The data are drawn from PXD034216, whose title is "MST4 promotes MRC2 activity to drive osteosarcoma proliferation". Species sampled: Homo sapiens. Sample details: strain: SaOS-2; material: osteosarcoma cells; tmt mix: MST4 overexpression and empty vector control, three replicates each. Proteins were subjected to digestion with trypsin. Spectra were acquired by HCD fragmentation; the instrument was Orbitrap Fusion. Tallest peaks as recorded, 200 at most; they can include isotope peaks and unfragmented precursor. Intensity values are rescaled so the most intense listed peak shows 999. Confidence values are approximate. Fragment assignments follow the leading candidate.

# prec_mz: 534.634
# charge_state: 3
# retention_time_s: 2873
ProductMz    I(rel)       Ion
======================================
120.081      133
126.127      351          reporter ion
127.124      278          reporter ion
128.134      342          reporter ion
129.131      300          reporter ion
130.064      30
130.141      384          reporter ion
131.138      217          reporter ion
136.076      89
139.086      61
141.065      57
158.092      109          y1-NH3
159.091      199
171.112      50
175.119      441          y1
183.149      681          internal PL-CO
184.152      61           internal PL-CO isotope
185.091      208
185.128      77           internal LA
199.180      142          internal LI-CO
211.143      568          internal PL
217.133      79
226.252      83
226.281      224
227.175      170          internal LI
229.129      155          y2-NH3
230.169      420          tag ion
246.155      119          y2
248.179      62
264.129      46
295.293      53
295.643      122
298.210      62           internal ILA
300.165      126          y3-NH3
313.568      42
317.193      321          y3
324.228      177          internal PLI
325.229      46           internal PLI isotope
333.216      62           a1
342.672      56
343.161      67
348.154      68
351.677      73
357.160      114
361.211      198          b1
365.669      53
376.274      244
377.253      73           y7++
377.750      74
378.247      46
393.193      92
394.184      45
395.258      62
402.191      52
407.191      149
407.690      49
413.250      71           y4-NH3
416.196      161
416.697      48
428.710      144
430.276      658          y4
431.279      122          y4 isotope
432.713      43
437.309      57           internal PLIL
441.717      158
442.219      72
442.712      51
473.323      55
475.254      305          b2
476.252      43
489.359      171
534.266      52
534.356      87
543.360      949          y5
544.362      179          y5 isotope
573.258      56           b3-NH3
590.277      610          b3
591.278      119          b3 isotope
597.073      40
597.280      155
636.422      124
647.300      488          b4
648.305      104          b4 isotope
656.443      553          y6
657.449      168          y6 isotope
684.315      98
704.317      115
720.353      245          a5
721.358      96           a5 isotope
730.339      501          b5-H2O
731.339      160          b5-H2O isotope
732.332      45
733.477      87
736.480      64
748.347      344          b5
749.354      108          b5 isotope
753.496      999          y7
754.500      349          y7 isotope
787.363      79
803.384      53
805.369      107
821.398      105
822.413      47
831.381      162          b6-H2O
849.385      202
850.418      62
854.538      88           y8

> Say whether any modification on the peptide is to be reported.
Yes, the peptide is modified: a TMT 6/10/11-plex tag on the N-terminus.

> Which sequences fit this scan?
[TMT6plex]-MNDGTTPLILAAR (prob. 99%)

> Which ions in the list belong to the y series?
y1, y2, y3, y4, y5, y6, y7 and y8.

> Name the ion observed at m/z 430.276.
It is y4 at m/z 430.276: the last 4 residues (LAAR), charge 1+.

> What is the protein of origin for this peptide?
Neurogenic locus notch homolog protein 2 (NOTCH2, Q04721), residues 1941 to 1953.

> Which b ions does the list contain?
b1, b2, b3, b4 and b5.